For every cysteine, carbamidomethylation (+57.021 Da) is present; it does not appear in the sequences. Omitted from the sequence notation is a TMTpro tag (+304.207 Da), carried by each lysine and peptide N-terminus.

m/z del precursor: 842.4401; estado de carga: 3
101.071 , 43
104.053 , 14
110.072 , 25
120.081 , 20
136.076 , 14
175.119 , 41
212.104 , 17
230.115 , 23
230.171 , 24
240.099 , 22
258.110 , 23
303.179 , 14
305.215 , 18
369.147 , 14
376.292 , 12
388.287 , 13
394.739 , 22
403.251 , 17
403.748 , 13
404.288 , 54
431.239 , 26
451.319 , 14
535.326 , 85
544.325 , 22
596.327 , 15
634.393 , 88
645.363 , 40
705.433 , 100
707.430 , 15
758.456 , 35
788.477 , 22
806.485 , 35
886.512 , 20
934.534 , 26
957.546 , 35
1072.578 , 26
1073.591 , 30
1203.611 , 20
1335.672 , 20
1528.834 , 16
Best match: VMVATQQEMMDAQLTLQQR
ID confidence: very high, 99%
Intensity explained: 76% | Source protein: NADH dehydrogenase [ubiquinone] 1 beta subcomplex subunit 7 (Ndufb7, Q9CR61) | Position in protein: 38-56 | Organism: Mus musculus | Neutral mass: 2524.298 Da | Order not fixed by the main ion series: Q7-M9
Annotated peaks: 175.119 y1, 303.179 y2, 431.239 y3, 544.325 y4, 645.363 y5, 758.456 y6, 886.512 y7, 957.546 y8, 1072.578 y9, 1203.611 y10, 404.288 b1, 535.326 b2, 634.393 b3, 705.433 b4, 806.485 b5, 934.534 b6, 788.477 b5-H2O, 376.292 a1, 212.104 int TQ-H2O, 230.115 int TQ, 240.099 int QE-H2O, 258.110 int QE, 101.071 immonium Q, 104.053 immonium M, 305.215 whole tag

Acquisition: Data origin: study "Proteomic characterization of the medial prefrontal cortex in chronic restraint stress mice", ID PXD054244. Origin (species): Mus musculus. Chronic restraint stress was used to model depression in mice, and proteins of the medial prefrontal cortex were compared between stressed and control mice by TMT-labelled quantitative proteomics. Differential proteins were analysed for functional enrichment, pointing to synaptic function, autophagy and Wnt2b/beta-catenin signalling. Sample conditions: material: medial prefrontal cortex. The digest was prepared with trypsin. Measured on Orbitrap Fusion Lumos.